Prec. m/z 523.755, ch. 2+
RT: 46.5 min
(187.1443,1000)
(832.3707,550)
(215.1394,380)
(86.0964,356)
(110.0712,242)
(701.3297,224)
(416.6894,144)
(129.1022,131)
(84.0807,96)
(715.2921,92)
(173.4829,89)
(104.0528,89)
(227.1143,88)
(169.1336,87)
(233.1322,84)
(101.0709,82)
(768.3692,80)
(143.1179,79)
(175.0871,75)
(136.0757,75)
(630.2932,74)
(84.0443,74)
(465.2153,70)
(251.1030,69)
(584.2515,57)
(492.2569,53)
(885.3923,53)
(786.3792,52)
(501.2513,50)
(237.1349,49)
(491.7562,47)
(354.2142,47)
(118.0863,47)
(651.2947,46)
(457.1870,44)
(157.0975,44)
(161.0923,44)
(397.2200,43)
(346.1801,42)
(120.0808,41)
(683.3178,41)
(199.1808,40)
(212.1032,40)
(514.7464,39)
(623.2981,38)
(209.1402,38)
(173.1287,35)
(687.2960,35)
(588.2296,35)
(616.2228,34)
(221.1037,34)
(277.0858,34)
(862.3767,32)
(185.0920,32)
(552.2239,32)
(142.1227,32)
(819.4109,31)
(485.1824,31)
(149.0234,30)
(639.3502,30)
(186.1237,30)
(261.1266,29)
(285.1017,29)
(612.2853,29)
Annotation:
  187.14 a2
  832.37 y7
  215.14 b2
  86.10 immonium L/I
  110.07 immonium H
  701.33 y6
  416.69 y7^2
  104.05 immonium M
  768.37 y7-CH4SO
  630.29 y5
  84.04 immonium E-H2O
  465.22 b8^2
  492.26 precursor-CH4SO^2 13C
  501.25 y4
  237.13 internal HV
  491.76 precursor-CH4SO^2
  354.21 y3
  118.09 y1
  346.18 b3
  683.32 y6-H2O
  514.75 precursor-H2O^2
  209.14 internal HV-CO
  277.09 internal EM(ox)
  485.18 internal AEM(ox)H
  285.10 internal M(ox)H
  612.29 y5-H2O
Sequence: TLMAEM(ox)HVV (99%)
Share of listed intensity explained: 65% | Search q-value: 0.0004 | Protein match: Nucleosome-remodeling factor subunit BPTF (BPTF, Q12830) | Species: Homo sapiens | Measured neutral mass: 1045.495 Da | Residues whose order the peaks leave open: T1-L2, H7-V8

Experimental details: The specimen is from Homo sapiens. Conditions of this sample: run type: fraction series; strain: SK-N-MC expressing HLA-A*02:01; material: cells; health: Ewing sarcoma; treatment: interferon gamma; dose: 100 IU/mL; time: 24 h; extract: HLA class I peptides (bb7.2 immunoprecipitation); fraction: 4. Undigested sample; no protease applied. MS instrument: Orbitrap Fusion | fragmentation: HCD.